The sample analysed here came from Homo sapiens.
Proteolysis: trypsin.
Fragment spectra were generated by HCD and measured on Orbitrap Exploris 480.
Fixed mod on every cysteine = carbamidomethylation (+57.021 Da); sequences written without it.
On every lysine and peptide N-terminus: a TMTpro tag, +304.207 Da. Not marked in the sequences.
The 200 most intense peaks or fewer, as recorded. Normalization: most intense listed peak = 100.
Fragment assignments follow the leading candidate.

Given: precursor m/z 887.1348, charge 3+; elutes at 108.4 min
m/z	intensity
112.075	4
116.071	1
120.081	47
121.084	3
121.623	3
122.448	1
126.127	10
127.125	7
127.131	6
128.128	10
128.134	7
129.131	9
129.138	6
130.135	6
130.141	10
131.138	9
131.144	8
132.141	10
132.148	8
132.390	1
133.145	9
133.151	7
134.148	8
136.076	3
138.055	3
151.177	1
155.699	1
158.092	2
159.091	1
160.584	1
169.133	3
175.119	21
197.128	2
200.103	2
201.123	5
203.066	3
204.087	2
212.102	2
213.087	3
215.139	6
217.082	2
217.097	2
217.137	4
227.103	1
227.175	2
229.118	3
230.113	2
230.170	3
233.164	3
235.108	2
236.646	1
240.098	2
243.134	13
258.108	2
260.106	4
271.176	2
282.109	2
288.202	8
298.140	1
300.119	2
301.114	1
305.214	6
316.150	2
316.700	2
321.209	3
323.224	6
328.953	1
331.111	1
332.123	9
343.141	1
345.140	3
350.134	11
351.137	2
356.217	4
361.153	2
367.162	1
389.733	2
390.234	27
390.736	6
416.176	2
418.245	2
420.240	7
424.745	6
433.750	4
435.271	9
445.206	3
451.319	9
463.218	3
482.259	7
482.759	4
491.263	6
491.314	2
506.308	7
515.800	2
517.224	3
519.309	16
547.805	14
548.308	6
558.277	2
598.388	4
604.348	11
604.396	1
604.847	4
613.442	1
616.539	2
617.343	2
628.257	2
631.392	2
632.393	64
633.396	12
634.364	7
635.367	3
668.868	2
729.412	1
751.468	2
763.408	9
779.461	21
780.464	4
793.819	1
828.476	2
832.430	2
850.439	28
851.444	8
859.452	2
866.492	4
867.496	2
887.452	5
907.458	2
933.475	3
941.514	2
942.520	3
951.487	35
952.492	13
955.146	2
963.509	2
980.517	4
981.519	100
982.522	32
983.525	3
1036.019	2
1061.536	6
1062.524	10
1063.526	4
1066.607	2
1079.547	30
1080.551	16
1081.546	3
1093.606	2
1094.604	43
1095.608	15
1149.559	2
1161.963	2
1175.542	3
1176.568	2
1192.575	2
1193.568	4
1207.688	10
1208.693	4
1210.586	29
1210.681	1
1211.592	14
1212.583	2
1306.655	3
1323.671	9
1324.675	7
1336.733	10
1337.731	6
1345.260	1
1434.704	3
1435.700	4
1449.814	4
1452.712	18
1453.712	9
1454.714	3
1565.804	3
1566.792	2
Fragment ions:
| m/z | ion |
|---|---|
| 120.081 | F immonium |
| 121.084 | F immonium+i |
| 126.127 | reporter ion |
| 127.125 | reporter ion |
| 127.131 | reporter ion |
| 128.128 | reporter ion |
| 128.134 | reporter ion |
| 129.131 | reporter ion |
| 129.138 | reporter ion |
| 130.135 | reporter ion |
| 130.141 | reporter ion |
| 131.138 | reporter ion |
| 131.144 | reporter ion |
| 132.141 | reporter ion |
| 132.148 | reporter ion |
| 133.145 | reporter ion |
| 133.151 | reporter ion |
| 134.148 | reporter ion |
| 158.092 | y1-17 |
| 175.119 | y1 |
| 200.103 | int(QA) |
| 201.123 | int(DL-28) |
| 203.066 | int(SD) |
| 212.102 | int(QT-18) |
| 215.139 | int(IE-28) |
| 217.082 | int(SE) |
| 217.097 | int(FS-18) |
| 227.175 | int(LI) |
| 229.118 | int(DL) |
| 230.113 | int(QT) |
| 235.108 | int(FS) |
| 240.098 | int(EQ-18) |
| 243.134 | int(IE) |
| 258.108 | int(EQ) |
| 260.106 | int(MQ) |
| 271.176 | y2-17 |
| 288.202 | y2 |
| 298.140 | int(SDL-18) |
| 305.214 | whole tag |
| 316.150 | int(SDL) |
| 332.123 | int(FSD-18) |
| 343.141 | int(MQT-18) |
| 345.140 | int(SEQ) |
| 350.134 | int(FSD) |
| 351.137 | int(FSD)+i |
| 356.217 | int(LIE) |
| 361.153 | int(MQT) |
| 416.176 | int(SEQA) |
| 418.245 | y3-17 |
| 420.240 | b1 |
| 435.271 | y3 |
| 463.218 | int(LFSD) |
| 491.314 | a2 |
| 506.308 | y4 |
| 519.309 | b2 |
| 604.396 | a3 |
| 617.343 | y5-17 |
| 632.393 | b3 |
| 633.396 | b3+i |
| 634.364 | y5 |
| 635.367 | y5+i |
| 751.468 | a4 |
| 763.408 | y6 |
| 779.461 | b4 |
| 780.464 | b4+i |
| 832.430 | y7-18 |
| 850.439 | y7 |
| 851.444 | y7+i |
| 866.492 | b5 |
| 867.496 | b5+i |
| 933.475 | y8-18 |
| 951.487 | y8 |
| 952.492 | y8+i |
| 963.509 | b6-18 |
| 981.519 | b6 |
| 982.522 | b6+i |
| 983.525 | b6+2i |
| 1061.536 | y9-18 |
| 1062.524 | y9-17 |
| 1063.526 | y9-17+i |
| 1066.607 | a7 |
| 1079.547 | y9 |
| 1080.551 | y9+i |
| 1081.546 | y9+2i |
| 1094.604 | b7 |
| 1095.608 | b7+i |
| 1192.575 | y10-18 |
| 1193.568 | y10-17 |
| 1207.688 | b8 |
| 1208.693 | b8+i |
| 1210.586 | y10 |
| 1211.592 | y10+i |
| 1306.655 | y11-17 |
| 1323.671 | y11 |
| 1324.675 | y11+i |
| 1336.733 | b9 |
| 1337.731 | b9+i |
| 1434.704 | y12-18 |
| 1435.700 | y12-18+i |
| 1449.814 | b10 |
| 1452.712 | y12 |
| 1453.712 | y12+i |
| 1454.714 | y12+2i |
| 1565.804 | y13 |
Candidate peptides:
1. DVLFSDLIELMQTSEQAFLR, probability 0.99
Mods: only the fixed ones | Formula: C113[13C]7H192N26[15N]2O37S | Calculated monoisotopic mass: 2658.3899 Da | Precursor mass error: -2.8 ppm | Backbone bonds with an ion: 19 of 19 | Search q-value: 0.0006 | From protein: Unconventional myosin-If (MYO1F, O00160) | Location: 522-541 | Neutral mass: 2658.383 Da